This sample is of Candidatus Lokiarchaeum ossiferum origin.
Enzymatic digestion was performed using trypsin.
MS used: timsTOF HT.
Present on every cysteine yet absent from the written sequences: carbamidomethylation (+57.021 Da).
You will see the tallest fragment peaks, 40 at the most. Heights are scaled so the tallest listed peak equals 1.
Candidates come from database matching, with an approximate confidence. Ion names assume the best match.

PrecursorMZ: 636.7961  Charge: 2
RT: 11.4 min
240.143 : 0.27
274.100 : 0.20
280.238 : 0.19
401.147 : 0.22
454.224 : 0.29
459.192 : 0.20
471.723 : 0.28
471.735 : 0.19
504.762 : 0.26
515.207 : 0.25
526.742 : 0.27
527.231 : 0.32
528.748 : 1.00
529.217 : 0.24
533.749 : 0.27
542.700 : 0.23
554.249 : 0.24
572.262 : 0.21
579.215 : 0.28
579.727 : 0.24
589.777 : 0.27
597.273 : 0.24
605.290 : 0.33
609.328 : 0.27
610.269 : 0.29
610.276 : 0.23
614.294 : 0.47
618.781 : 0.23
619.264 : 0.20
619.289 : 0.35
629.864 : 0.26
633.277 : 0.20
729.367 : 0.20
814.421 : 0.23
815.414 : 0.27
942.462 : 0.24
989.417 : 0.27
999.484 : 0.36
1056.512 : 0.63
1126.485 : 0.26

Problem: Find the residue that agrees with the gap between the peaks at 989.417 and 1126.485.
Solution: Spacing 137.068 -> histidine (H), residue mass 137.059.

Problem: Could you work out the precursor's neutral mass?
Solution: M = (m/z − 1.00728) × 2 = 1271.578 Da.

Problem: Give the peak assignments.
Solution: y5 (614.294), y7 (814.421), y8 (942.462), y8^2 (471.735), y9 (999.484), y10 (1056.512), y10^2 (528.748), b3 (274.100), b5 (459.192), b10 (989.417), b11 (1126.485), y5-NH3 (597.273)

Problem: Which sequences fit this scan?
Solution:
1) SEGGQSISDQHK (secure)

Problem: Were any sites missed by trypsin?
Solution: There are none.

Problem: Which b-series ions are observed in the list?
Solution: b3, b5, b10 and b11.

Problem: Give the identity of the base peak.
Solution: Identity of m/z 528.748: y10^2 - the last 10 residues (GGQSISDQHK), charge 2+.